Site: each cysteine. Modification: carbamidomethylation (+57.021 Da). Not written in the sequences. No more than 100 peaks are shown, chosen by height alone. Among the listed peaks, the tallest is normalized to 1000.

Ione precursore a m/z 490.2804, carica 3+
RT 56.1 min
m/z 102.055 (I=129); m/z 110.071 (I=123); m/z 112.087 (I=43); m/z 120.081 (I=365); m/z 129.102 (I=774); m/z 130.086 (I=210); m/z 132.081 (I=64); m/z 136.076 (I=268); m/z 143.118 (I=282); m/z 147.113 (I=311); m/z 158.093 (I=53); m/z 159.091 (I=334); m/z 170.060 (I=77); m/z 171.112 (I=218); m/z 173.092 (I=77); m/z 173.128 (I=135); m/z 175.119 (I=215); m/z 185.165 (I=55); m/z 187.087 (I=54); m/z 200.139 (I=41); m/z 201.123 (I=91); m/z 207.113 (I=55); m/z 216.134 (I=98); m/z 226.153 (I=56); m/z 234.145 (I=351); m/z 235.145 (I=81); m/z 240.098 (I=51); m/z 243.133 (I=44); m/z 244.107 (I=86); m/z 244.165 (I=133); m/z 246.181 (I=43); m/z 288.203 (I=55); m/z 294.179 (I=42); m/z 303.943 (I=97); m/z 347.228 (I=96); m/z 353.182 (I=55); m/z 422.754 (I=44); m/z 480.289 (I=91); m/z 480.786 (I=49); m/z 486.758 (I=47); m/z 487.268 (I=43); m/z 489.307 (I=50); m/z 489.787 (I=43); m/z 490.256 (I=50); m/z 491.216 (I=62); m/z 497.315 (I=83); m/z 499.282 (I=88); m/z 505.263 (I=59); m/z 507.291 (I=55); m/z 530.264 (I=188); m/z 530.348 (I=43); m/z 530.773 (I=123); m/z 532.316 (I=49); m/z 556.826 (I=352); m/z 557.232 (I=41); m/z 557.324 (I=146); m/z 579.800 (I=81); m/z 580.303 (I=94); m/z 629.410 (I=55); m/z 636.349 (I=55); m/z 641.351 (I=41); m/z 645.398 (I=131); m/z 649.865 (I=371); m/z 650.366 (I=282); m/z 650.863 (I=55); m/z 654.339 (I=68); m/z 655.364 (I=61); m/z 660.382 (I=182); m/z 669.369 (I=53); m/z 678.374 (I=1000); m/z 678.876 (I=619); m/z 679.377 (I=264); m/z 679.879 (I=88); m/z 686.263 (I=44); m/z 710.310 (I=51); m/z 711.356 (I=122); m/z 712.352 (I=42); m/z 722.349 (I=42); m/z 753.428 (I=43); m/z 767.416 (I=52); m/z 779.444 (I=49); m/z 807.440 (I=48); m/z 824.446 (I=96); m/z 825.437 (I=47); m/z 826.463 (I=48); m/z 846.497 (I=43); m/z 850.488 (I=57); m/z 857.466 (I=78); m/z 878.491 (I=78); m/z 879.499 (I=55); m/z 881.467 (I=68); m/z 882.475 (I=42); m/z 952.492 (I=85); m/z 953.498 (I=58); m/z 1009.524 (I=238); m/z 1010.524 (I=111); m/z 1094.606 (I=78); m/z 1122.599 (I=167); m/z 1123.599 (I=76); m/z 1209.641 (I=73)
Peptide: LGWVRPDLGQLSK
Confidence: secure
Formula: C67H109N19O18
Theoretical neutral mass: 1467.8198 Da
Backbone bonds with an ion: 10 of 12
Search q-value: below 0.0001
Source protein: NADH dehydrogenase [ubiquinone] 1 alpha subcomplex subunit 8 (Ndufa8, Q9DCJ5)
Taxon: Mus musculus
Peaks accounted for: R-NH3 immonium 112.087, y1-H2O 129.102, y1-NH3 130.086, a2 143.118, y1 147.113, W immonium 159.091, b2 171.112, y2-H2O 216.134, y2 234.145, y3 347.228, y9++ 507.291, y5 532.316, y10++ 556.826, y10++ isotope 557.324, y11-NH3++ 641.351, y6 645.398, y11++ 649.865, y11++ isotope 650.366, y11++ 2nd isotope 650.863, y12-H2O++ 669.369, y12++ 678.374, y12++ isotope 678.876, y12++ 2nd isotope 679.377, y12++ 3rd isotope 679.879, b7 824.446, y8 857.466, a10 1094.606, b10 1122.599, b10 isotope 1123.599

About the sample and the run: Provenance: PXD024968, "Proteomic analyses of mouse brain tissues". This sample is of Mus musculus origin. The study examines brain proteome changes in a creatine transporter (Slc6a8) knockout mouse model of creatine transporter deficiency and the effect of intranasal dodecyl creatine ester treatment. Label-free proteomics was done on cortex, hippocampus, cerebellum, brain stem and muscle from wild-type, vehicle-treated knockout and treated knockout mice (8 per group). This run set holds vehicle-treated knockout and wild-type mice. The protease used was trypsin. Acquisition details: instrument Q Exactive HF, fragmentation HCD.